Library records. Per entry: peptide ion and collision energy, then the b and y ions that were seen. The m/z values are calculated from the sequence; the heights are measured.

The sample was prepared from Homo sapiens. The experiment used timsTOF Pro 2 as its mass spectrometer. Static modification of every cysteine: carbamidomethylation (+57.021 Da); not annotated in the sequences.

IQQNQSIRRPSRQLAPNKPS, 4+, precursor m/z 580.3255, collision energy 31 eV
```text
242.150 / 40 [b2]
562.818 / 100 [b9^2]
597.833 / 67 [y11^2]
889.001 / 78 [b15^2]
994.548 / 72 [b17^2]
```

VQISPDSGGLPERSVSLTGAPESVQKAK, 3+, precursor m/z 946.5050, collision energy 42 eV
```text
228.134 / 100 [b2]
341.218 / 90 [b3]
428.250 / 72 [b4]
474.303 / 64 [y4]
660.404 / 60 [y6]
707.899 / 10 [y14^2]
727.362 / 56 [b7]
761.897 / 59 [b15^2]
805.413 / 82 [b16^2]
841.405 / 65 [b9]
886.499 / 10 [y8]
912.479 / 80 [b18^2]
942.513 / 92 [y18^2]
954.489 / 60 [b10]
1014.558 / 66 [y10]
1115.605 / 71 [y11]
1205.632 / 78 [y24^2]
1249.148 / 91 [y25^2]
1305.690 / 72 [y26^2]
```

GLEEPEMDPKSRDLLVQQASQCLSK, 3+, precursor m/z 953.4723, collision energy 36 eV
```text
300.155 / 100 [b3]
429.198 / 18 [b4]
722.350 / 56 [y6]
901.361 / 70 [b8]
921.446 / 68 [y8]
969.485 / 97 [b17^2]
979.528 / 71 [y17^2]
1215.609 / 53 [y21^2]
1344.652 / 84 [y23^2]
```

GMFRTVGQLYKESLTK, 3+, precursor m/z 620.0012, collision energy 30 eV
```text
248.160 / 52 [y2]
353.211 / 52 [y6^2]
448.277 / 51 [y4]
491.284 / 69 [y8^2]
492.239 / 32 [b4]
495.763 / 90 [b9^2]
577.319 / 81 [y5]
593.286 / 36 [b5]
641.342 / 63 [b11^2]
692.355 / 33 [b6]
705.414 / 38 [y6]
749.376 / 23 [b7]
749.380 / 65 [b13^2]
761.933 / 72 [y13^2]
805.922 / 30 [b14^2]
835.467 / 100 [y14^2]
856.445 / 53 [b15^2]
868.477 / 29 [y7]
877.435 / 31 [b8]
981.562 / 47 [y8]
990.519 / 76 [b9]
1153.582 / 23 [b10]
1166.642 / 34 [y10]
1410.720 / 28 [b12]
```

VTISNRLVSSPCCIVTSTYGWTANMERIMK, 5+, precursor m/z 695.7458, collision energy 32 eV
```text
314.207 / 34 [b3]
392.737 / 50 [b7^2]
442.272 / 100 [b8^2]
529.304 / 43 [b10^2]
547.278 / 75 [y9^2]
577.830 / 47 [b11^2]
657.845 / 65 [b12^2]
737.861 / 55 [b13^2]
750.360 / 37 [y12^2]
784.468 / 30 [b7]
794.403 / 46 [b14^2]
800.884 / 53 [y13^2]
843.937 / 9 [b15^2]
844.400 / 35 [y14^2]
883.536 / 32 [b8]
894.461 / 61 [b16^2]
894.924 / 65 [y15^2]
921.464 / 27 [y7]
944.458 / 42 [y16^2]
970.568 / 27 [b9]
988.501 / 44 [b18^2]
1001.000 / 23 [y17^2]
1057.600 / 31 [b10]
1081.016 / 49 [y18^2]
1098.543 / 4 [b20^2]
1209.557 / 24 [y20^2]
1402.666 / 35 [y24^2]
```

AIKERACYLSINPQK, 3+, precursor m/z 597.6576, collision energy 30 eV
```text
275.171 / 53 [y2]
299.687 / 38 [b5^2]
372.224 / 50 [y3]
415.221 / 82 [b7^2]
442.266 / 37 [b4]
486.267 / 60 [y4]
496.753 / 54 [b8^2]
553.295 / 53 [b9^2]
561.784 / 40 [y9^2]
596.811 / 77 [b10^2]
597.303 / 97 [y10^2]
598.367 / 78 [b5]
599.351 / 39 [y5]
653.353 / 51 [b11^2]
669.404 / 36 [b6]
675.353 / 56 [y11^2]
686.383 / 60 [y6]
710.374 / 70 [b12^2]
739.875 / 63 [y12^2]
758.901 / 21 [b13^2]
799.467 / 42 [y7]
803.922 / 100 [y13^2]
822.930 / 41 [b14^2]
829.435 / 34 [b7]
962.531 / 34 [y8]
992.498 / 21 [b8]
1105.582 / 32 [b9]
1122.561 / 10 [y9]
1192.614 / 29 [b10]
1193.598 / 30 [y10]
1419.741 / 24 [b12]
```

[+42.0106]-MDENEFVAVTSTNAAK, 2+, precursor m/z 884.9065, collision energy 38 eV
```text
289.187 / 53 [y3]
504.278 / 34 [y5]
591.310 / 39 [y6]
661.213 / 36 [b5]
692.357 / 100 [y7]
791.426 / 21 [y8]
808.282 / 28 [b6]
862.463 / 55 [y9]
907.350 / 44 [b7]
961.531 / 30 [y10]
978.387 / 19 [b8]
1077.456 / 23 [b9]
1108.600 / 53 [y11]
1178.503 / 10 [b10]
1237.642 / 22 [y12]
1480.728 / 12 [y14]
```

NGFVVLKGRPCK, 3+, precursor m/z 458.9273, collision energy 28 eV
```text
307.143 / 22 [y2]
319.140 / 20 [b3]
373.211 / 56 [y6^2]
404.196 / 37 [y3]
418.208 / 22 [b4]
429.753 / 67 [y7^2]
479.287 / 64 [y8^2]
528.821 / 29 [y9^2]
560.297 / 26 [y4]
602.355 / 39 [y10^2]
614.835 / 46 [b11^2]
617.319 / 57 [y5]
630.361 / 16 [b6]
630.866 / 64 [y11^2]
745.414 / 74 [y6]
858.498 / 100 [y7]
957.566 / 14 [y8]
1056.635 / 15 [y9]
```

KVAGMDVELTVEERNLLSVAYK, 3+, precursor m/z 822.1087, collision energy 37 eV
```text
299.208 / 56 [b3]
381.213 / 32 [y3]
480.282 / 18 [y4]
487.270 / 51 [b5]
596.838 / 60 [y10^2]
602.297 / 79 [b6]
680.398 / 42 [y6]
701.350 / 39 [b13^2]
701.365 / 43 [b7]
779.401 / 97 [b14^2]
830.408 / 36 [b8]
882.481 / 59 [y15^2]
907.525 / 26 [y8]
932.015 / 100 [y16^2]
943.492 / 24 [b9]
949.506 / 47 [b17^2]
989.528 / 45 [y17^2]
1042.556 / 49 [b19^2]
1044.539 / 35 [b10]
1055.048 / 53 [y18^2]
1078.075 / 34 [b20^2]
1083.559 / 34 [y19^2]
1119.078 / 79 [y20^2]
1159.607 / 60 [b21^2]
1168.612 / 17 [y21^2]
1321.711 / 46 [y11]
```

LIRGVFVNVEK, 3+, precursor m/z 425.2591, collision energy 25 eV
```text
270.187 / 5 [b5^2]
276.155 / 54 [y2]
375.224 / 42 [y3]
383.277 / 43 [b3]
440.298 / 56 [b4]
489.267 / 100 [y4]
499.811 / 77 [b9^2]
539.366 / 59 [b5]
580.843 / 71 [y10^2]
588.335 / 73 [y5]
686.435 / 70 [b6]
735.404 / 27 [y6]
899.546 / 31 [b8]
```

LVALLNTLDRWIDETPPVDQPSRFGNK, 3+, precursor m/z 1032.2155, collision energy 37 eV
```text
397.281 / 35 [b4]
465.246 / 54 [y4]
467.249 / 77 [y8^2]
510.365 / 72 [b5]
622.823 / 14 [y11^2]
671.349 / 100 [y12^2]
725.456 / 11 [b7]
786.394 / 69 [y14^2]
805.432 / 46 [y7]
900.450 / 59 [y16^2]
933.490 / 41 [y8]
953.567 / 37 [b9]
993.489 / 73 [y17^2]
1071.540 / 13 [y18^2]
1244.638 / 44 [y11]
1315.700 / 31 [b23^2]
1341.691 / 41 [y12]
1441.743 / 45 [y25^2]
1571.781 / 39 [y14]
```

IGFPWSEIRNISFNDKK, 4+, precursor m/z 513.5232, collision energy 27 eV
```text
318.181 / 77 [b3]
415.234 / 59 [b4]
504.278 / 52 [y4]
601.313 / 66 [b5]
617.849 / 69 [y10^2]
682.370 / 70 [y11^2]
688.345 / 41 [b6]
725.886 / 89 [y12^2]
738.378 / 100 [y6]
818.926 / 52 [y13^2]
867.452 / 69 [y14^2]
1121.606 / 38 [y9]
```